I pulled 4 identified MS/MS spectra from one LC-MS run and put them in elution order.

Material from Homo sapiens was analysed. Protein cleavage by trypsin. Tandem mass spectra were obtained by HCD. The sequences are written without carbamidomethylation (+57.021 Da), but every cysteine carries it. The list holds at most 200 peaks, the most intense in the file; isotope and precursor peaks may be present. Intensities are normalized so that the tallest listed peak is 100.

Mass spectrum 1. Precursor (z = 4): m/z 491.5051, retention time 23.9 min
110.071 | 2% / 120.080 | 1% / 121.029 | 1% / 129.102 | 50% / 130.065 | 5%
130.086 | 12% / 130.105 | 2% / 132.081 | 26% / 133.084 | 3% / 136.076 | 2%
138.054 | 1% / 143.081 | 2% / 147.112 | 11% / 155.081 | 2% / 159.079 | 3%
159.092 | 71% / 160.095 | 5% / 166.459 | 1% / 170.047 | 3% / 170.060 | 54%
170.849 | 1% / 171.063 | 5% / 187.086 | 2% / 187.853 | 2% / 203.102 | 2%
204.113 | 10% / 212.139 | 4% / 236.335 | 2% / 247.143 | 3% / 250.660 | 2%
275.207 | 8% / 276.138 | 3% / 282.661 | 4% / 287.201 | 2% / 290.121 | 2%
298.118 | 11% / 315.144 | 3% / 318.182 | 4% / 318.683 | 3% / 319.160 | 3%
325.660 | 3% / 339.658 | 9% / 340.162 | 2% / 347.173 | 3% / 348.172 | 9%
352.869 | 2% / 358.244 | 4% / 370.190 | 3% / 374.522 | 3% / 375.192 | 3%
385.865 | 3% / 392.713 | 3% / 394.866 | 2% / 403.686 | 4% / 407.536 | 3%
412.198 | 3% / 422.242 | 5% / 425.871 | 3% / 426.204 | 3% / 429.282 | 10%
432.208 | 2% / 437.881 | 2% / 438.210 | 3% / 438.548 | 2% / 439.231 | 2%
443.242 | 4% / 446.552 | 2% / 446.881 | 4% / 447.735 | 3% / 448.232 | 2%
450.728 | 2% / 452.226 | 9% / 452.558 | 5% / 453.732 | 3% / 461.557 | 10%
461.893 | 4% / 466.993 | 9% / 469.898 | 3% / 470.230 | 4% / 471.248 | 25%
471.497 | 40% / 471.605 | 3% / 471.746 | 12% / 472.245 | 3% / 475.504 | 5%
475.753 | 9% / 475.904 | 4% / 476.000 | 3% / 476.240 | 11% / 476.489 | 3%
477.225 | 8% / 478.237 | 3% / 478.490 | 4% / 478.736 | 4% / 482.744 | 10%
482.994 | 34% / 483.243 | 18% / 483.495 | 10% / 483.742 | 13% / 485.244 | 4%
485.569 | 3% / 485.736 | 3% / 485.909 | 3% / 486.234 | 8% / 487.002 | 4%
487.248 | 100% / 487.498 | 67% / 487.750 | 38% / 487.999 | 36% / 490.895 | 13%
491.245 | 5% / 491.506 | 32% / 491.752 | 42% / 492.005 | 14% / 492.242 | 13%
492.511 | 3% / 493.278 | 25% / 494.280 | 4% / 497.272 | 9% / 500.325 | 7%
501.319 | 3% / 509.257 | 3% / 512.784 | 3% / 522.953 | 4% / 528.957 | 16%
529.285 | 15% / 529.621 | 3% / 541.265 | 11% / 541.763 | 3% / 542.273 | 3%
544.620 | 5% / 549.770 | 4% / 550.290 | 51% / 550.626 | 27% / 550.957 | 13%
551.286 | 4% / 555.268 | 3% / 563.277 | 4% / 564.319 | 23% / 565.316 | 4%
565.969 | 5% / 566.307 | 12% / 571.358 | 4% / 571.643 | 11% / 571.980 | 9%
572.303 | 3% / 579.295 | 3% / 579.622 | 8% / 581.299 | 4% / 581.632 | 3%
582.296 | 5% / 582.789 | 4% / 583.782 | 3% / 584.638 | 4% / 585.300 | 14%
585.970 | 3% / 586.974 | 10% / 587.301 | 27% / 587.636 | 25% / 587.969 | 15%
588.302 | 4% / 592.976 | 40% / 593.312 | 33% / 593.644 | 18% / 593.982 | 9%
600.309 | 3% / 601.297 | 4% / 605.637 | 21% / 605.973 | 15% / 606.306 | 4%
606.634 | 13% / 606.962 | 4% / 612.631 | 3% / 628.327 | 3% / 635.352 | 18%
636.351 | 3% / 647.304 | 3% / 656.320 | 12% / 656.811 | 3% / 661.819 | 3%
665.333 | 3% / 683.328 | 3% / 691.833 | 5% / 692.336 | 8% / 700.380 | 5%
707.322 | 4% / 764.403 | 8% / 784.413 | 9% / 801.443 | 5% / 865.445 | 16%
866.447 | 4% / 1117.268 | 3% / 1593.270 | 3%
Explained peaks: y1 = 147.11; y2 = 275.21; y3 = 422.24; y4 = 493.28; y4²⁺ = 247.14; y5 = 564.32; y5²⁺ = 282.66; y6 = 635.35; y6²⁺ = 318.18; y8 = 865.45; y9²⁺ = 497.27; y14³⁺ = 550.29; y15³⁺ = 592.98; b2 = 315.14; b5²⁺ = 348.17; b6²⁺ = 412.20; b7²⁺ = 485.74; b9²⁺ = 600.31; y1-H2O = 129.10; y1-NH3 = 130.09; y3-CH4SO = 358.24; y4-CH4SO = 429.28; y6-CH4SO = 571.36; y8-CH4SO = 801.44; b2-NH3 = 298.12; b5-NH3²⁺ = 339.66; b6-NH3²⁺ = 403.69; b7-NH3²⁺ = 477.23; b8-NH3²⁺ = 541.27; b10-NH3²⁺ = 656.32; b11-NH3²⁺ = 691.83; parent-CH4SO⁴⁺ = 475.50; parent-H2O⁴⁺ = 487.00; parent-NH3⁴⁺ = 487.25; parent⁴⁺ = 491.51; int. AA = 143.08; int. M(ox)K = 276.14; int. AM(ox)K = 347.17; int. QSRH = 509.26; immonium H = 110.07; immonium F = 120.08; immonium W = 159.09; y1-H2O M+1 = 130.11; immonium W M+1 = 160.10; y6²⁺ M+1 = 318.68; b5-NH3²⁺ M+1 = 340.16; parent-CH4SO⁴⁺ M+1 = 475.75; parent-CH4SO⁴⁺ M+2 = 476.00; parent-NH3⁴⁺ M+1 = 487.50; parent-NH3⁴⁺ M+2 = 487.75; parent-NH3⁴⁺ M+3 = 488.00; parent⁴⁺ M+1 = 491.75; parent⁴⁺ M+2 = 492.01; y4 M+1 = 494.28; b8-NH3²⁺ M+1 = 541.76; y14³⁺ M+1 = 550.63; y14³⁺ M+2 = 550.96; y15³⁺ M+1 = 593.31; y15³⁺ M+2 = 593.64; y15³⁺ M+3 = 593.98; y6 M+1 = 636.35; b11-NH3²⁺ M+1 = 692.34; y8 M+1 = 866.45
Proposed sequence: WQSRHQFKTEAAAM(ox)KK (confidence 99%)

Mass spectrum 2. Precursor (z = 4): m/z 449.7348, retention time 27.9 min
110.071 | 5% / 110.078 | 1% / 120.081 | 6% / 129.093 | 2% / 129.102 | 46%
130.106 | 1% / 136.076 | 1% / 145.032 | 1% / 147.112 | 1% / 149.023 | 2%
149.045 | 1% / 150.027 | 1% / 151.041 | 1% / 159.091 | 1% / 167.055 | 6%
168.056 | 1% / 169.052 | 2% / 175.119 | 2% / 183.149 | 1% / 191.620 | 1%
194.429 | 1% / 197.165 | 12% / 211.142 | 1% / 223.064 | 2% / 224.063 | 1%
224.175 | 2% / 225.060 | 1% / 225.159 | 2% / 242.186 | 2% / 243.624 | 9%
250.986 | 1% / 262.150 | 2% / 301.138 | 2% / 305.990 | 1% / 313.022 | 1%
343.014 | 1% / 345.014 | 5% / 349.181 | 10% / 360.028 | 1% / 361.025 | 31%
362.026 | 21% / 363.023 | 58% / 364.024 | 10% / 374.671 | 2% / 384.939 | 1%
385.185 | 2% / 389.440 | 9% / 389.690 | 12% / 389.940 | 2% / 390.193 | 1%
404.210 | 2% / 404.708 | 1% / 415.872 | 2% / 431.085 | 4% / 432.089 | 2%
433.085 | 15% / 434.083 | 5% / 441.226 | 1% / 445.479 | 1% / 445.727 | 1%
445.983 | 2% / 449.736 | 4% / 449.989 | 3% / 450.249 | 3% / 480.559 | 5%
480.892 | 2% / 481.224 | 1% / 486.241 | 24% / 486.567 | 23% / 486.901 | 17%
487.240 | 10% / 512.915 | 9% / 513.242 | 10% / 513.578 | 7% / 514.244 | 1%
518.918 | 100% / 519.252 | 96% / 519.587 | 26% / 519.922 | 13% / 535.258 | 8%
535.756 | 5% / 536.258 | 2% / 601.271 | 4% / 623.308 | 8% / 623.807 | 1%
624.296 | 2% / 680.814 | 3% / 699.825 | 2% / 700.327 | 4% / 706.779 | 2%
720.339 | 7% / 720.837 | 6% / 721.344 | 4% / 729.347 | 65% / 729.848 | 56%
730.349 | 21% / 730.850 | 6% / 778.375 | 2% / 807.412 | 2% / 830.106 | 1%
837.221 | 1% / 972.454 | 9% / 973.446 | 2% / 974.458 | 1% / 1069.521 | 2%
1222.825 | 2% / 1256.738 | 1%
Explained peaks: y1 = 175.12; y2 = 262.15; y3 = 349.18; y4 = 486.24; y4²⁺ = 243.62; y5 = 601.27; y5²⁺ = 301.14; y6²⁺ = 374.67; y11²⁺ = 623.31; y11³⁺ = 415.87; y12²⁺ = 680.81; y13²⁺ = 729.35; y13³⁺ = 486.57; y14³⁺ = 518.92; y14⁴⁺ = 389.44; b2 = 242.19; y13-H2O²⁺ = 720.34; b2-H2O = 224.18; b2-NH3 = 225.16; parent-NH3⁴⁺ = 445.48; parent⁴⁺ = 449.74; int. LP-CO = 183.15; int. LP = 211.14; immonium H = 110.07; immonium F = 120.08; y14⁴⁺ M+1 = 389.69; y14⁴⁺ M+2 = 389.94; y14⁴⁺ M+3 = 390.19; parent-NH3⁴⁺ M+1 = 445.73; parent⁴⁺ M+1 = 449.99; y13³⁺ M+1 = 486.90; y4 M+1 = 487.24; y14³⁺ M+1 = 519.25; y14³⁺ M+2 = 519.59; y14³⁺ M+3 = 519.92; y11²⁺ M+1 = 623.81; y13-H2O²⁺ M+1 = 720.84; y13-H2O²⁺ M+2 = 721.34; y13²⁺ M+1 = 729.85; y13²⁺ M+2 = 730.35; y13²⁺ M+3 = 730.85
Proposed sequence: KLPPDRVGANFDHSSR (confidence 99%)

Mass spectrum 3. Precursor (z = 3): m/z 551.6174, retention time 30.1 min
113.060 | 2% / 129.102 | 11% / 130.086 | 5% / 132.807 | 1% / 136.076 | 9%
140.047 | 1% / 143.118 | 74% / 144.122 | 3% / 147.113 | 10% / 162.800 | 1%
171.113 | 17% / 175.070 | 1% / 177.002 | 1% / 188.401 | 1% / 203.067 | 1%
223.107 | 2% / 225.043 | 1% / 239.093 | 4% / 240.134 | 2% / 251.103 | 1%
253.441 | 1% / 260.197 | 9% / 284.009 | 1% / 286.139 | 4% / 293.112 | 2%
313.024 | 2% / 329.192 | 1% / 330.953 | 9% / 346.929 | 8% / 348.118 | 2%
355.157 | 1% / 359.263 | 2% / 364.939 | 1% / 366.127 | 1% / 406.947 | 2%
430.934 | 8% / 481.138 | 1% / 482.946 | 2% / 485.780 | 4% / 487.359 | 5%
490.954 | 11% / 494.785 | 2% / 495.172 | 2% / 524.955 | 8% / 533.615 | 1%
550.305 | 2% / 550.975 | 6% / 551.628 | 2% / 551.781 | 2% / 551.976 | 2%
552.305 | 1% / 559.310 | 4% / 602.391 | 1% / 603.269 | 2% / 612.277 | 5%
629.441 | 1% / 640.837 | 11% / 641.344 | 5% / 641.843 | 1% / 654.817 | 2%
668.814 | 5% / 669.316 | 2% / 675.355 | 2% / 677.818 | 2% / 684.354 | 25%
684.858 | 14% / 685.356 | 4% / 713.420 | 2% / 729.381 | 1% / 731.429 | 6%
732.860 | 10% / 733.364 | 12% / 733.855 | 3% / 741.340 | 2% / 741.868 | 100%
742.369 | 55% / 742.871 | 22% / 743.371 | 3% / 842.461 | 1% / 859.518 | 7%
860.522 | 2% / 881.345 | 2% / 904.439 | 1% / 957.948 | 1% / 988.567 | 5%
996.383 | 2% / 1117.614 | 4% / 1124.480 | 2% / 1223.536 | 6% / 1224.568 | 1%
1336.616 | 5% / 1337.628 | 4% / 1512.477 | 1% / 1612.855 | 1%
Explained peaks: y1 = 147.11; y2 = 260.20; y3 = 359.26; y4 = 487.36; y5 = 602.39; y6 = 731.43; y7 = 859.52; y8 = 988.57; y8²⁺ = 494.79; y9 = 1117.61; y9²⁺ = 559.31; y10²⁺ = 640.84; y11²⁺ = 684.35; y12²⁺ = 741.87; b2 = 171.11; b3 = 286.14; y1-H2O = 129.10; y1-NH3 = 130.09; y6-H2O = 713.42; y8-H2O²⁺ = 485.78; y11-H2O²⁺ = 675.36; y12-H2O²⁺ = 732.86; y12-NH3²⁺ = 733.36; b4-H2O = 355.16; a2 = 143.12; int. DS-CO = 175.07; int. DS = 203.07; int. SY-CO = 223.11; int. SY = 251.10; int. YE = 293.11; int. DSY-H2O = 348.12; int. DSY = 366.13; int. DSYE = 495.17; immonium Y = 136.08; a2 M+1 = 144.12; y10²⁺ M+1 = 641.34; y10²⁺ M+2 = 641.84; y11²⁺ M+1 = 684.86; y11²⁺ M+2 = 685.36; y12²⁺ M+1 = 742.37; y12²⁺ M+2 = 742.87; y12²⁺ M+3 = 743.37; y7 M+1 = 860.52
Proposed sequence: GLDSYEEKEDKVIK (confidence 99%)

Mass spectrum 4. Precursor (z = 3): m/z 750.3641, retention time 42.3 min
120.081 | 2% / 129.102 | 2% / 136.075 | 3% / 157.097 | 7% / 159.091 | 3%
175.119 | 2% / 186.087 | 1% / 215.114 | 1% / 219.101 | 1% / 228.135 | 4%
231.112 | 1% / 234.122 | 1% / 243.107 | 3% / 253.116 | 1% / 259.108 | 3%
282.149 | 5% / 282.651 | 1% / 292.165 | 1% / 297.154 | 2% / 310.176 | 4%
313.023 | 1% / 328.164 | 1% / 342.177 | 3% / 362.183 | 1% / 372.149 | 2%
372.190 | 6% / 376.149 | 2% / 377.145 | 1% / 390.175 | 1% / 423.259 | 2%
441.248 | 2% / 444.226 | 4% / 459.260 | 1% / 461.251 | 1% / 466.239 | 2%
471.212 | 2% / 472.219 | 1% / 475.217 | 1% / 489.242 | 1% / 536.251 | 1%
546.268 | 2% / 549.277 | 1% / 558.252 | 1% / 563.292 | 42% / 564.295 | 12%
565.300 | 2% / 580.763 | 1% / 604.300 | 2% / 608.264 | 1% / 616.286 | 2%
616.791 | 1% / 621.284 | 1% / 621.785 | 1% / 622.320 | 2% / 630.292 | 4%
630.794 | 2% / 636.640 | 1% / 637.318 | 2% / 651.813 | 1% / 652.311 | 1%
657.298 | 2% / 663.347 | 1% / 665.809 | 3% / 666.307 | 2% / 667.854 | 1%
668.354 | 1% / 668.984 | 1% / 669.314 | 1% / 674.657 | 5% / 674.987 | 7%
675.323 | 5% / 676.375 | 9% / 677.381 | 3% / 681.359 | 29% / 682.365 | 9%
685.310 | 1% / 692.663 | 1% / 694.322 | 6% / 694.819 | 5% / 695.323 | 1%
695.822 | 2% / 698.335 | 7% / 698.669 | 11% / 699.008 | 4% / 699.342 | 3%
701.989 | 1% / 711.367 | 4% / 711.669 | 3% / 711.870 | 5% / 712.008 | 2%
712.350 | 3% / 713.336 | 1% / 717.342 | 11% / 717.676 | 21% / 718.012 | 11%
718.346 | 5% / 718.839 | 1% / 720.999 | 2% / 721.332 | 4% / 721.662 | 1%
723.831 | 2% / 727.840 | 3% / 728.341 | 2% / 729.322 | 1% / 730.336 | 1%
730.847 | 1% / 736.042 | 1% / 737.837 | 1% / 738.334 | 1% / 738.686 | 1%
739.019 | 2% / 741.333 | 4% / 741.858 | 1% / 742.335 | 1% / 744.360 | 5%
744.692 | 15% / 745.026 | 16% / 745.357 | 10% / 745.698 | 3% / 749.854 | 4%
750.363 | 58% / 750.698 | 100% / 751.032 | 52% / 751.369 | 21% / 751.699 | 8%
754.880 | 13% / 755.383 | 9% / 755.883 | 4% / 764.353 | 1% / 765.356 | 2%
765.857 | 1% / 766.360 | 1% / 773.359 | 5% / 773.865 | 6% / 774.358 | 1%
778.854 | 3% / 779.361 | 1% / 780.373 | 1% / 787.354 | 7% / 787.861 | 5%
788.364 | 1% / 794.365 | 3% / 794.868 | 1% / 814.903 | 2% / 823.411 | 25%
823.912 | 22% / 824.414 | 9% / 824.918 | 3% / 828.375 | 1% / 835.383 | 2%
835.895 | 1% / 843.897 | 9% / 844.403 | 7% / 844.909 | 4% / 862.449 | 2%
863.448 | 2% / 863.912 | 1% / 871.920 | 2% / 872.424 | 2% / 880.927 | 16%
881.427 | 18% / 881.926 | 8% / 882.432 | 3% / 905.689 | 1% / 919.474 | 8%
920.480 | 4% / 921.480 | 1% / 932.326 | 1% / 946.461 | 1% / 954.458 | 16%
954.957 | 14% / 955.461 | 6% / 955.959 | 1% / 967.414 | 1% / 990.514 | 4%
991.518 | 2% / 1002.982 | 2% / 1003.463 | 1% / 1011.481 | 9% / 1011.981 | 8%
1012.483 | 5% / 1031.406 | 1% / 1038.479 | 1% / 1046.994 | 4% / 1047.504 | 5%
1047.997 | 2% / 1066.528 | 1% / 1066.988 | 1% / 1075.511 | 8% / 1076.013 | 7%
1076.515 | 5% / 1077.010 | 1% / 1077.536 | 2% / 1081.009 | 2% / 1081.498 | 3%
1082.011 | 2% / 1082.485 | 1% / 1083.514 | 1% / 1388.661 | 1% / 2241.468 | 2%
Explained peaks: y1 = 175.12; y4 = 466.24; y5 = 563.29; y5²⁺ = 282.15; y6 = 676.38; y7 = 862.45; y8 = 919.47; y9 = 990.51; y10 = 1077.54; y12²⁺ = 667.85; y13²⁺ = 711.37; y14²⁺ = 754.88; y15²⁺ = 823.41; y16²⁺ = 880.93; y17²⁺ = 954.46; y18²⁺ = 1011.48; y18³⁺ = 674.66; y19²⁺ = 1046.99; y19³⁺ = 698.34; y20²⁺ = 1075.51; y20³⁺ = 717.34; b2 = 157.10; b3 = 228.14; b4 = 342.18; b5 = 489.24; b7 = 741.33; b10²⁺ = 536.25; b12²⁺ = 630.29; b13²⁺ = 665.81; b14²⁺ = 694.32; b15²⁺ = 787.35; b16²⁺ = 843.90; y2-NH3 = 215.11; y3-NH3 = 362.18; y5-NH3 = 546.27; y15-NH3²⁺ = 814.90; y16-H2O²⁺ = 871.92; y19-NH3²⁺ = 1038.48; y20-NH3²⁺ = 1066.99; b12-H2O²⁺ = 621.28; b12-NH3²⁺ = 621.79; b13-NH3²⁺ = 657.30; b14-H2O²⁺ = 685.31; b15-NH3²⁺ = 778.85; b16-NH3²⁺ = 835.38; a2 = 129.10; a5 = 461.25; a7 = 713.34; parent-H2O³⁺ = 744.36; parent-NH3³⁺ = 744.69; parent³⁺ = 750.36; int. AN = 186.09; int. GAN = 243.11; int. NFD = 377.15; int. GANF = 390.18; immonium F = 120.08; immonium W = 159.09; y5²⁺ M+1 = 282.65; y5 M+1 = 564.30; y5 M+2 = 565.30; b12²⁺ M+1 = 630.79; b13²⁺ M+1 = 666.31; y12²⁺ M+1 = 668.35; y18³⁺ M+1 = 674.99; y18³⁺ M+2 = 675.32; y6 M+1 = 677.38; b14²⁺ M+1 = 694.82; b14²⁺ M+2 = 695.32; y19³⁺ M+1 = 698.67; y19³⁺ M+2 = 699.01; y19³⁺ M+3 = 699.34; y13²⁺ M+1 = 711.87; y20³⁺ M+1 = 717.68; y20³⁺ M+2 = 718.01; y20³⁺ M+3 = 718.35; b7 M+1 = 742.34; parent-NH3³⁺ M+1 = 745.03; parent-NH3³⁺ M+2 = 745.36; parent-NH3³⁺ M+3 = 745.70; parent³⁺ M+1 = 750.70; parent³⁺ M+2 = 751.03; parent³⁺ M+3 = 751.37; y14²⁺ M+1 = 755.38; y14²⁺ M+2 = 755.88; b15-NH3²⁺ M+1 = 779.36; b15²⁺ M+1 = 787.86; b15²⁺ M+2 = 788.36; y15²⁺ M+1 = 823.91; y15²⁺ M+2 = 824.41; y15²⁺ M+3 = 824.92; b16²⁺ M+1 = 844.40; b16²⁺ M+2 = 844.91; y7 M+1 = 863.45; y16-H2O²⁺ M+1 = 872.42; y16²⁺ M+1 = 881.43; y16²⁺ M+2 = 881.93; y16²⁺ M+3 = 882.43; y8 M+1 = 920.48; y8 M+2 = 921.48; y17²⁺ M+1 = 954.96; y17²⁺ M+2 = 955.46; y17²⁺ M+3 = 955.96; y9 M+1 = 991.52; y18²⁺ M+1 = 1011.98; y18²⁺ M+2 = 1012.48; y19²⁺ M+1 = 1047.50; y19²⁺ M+2 = 1048.00; y20²⁺ M+1 = 1076.01; y20²⁺ M+2 = 1076.52; y20²⁺ M+3 = 1077.01
Proposed sequence: VGANFDHSSRTSAGWLPSFGR (confidence 99%)